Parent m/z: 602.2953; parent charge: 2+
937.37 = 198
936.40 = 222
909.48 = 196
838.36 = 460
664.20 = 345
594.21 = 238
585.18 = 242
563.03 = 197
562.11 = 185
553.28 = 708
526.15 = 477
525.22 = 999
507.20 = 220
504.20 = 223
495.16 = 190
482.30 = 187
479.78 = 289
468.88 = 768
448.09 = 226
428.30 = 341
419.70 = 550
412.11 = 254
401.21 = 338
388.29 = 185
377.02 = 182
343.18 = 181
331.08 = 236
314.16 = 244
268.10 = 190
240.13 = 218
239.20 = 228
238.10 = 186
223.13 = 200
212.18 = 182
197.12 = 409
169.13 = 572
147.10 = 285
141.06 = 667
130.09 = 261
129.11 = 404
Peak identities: [(129.11, "y1-H2O"), (147.10, "y1"), (169.13, "a2"), (197.12, "b2"), (268.10, "b3"), (314.16, "y3-NH3"), (331.08, "y3"), (419.70, "y8-H3PO4²⁺"), (428.30, "y4"), (468.88, "y8²⁺"), (504.20, "y9²⁺"), (525.22, "y5"), (553.28, "precursor-H3PO4²⁺"), (838.36, "y8-H3PO4"), (909.48, "y9-H3PO4"), (936.40, "y8")]
Rank 1: VPAPFS(ph)PPPSK
ID confidence: 99%
Elemental formula: C54H83N12O17P; Theoretical neutral mass: 1202.5737 Da; Mass error: +2.0 ppm; Explained intensity: 53%; Protein's organism: Mus musculus; Precursor neutral mass: 1202.576 Da; Residues whose order the peaks leave open: V1-P2, P4-S6, P9-S10

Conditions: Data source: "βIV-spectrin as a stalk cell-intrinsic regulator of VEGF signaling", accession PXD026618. Sample origin: Mus musculus. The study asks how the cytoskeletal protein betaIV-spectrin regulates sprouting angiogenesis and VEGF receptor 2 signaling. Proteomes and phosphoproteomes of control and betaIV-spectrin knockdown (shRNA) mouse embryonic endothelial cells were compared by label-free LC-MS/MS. Experimental condition: material: endothelial cells; extract: phosphopeptide enrichment, Fe-NTA. The peptides were measured on Orbitrap Fusion Lumos. Fragment m/z values are accurate only to about 0.5.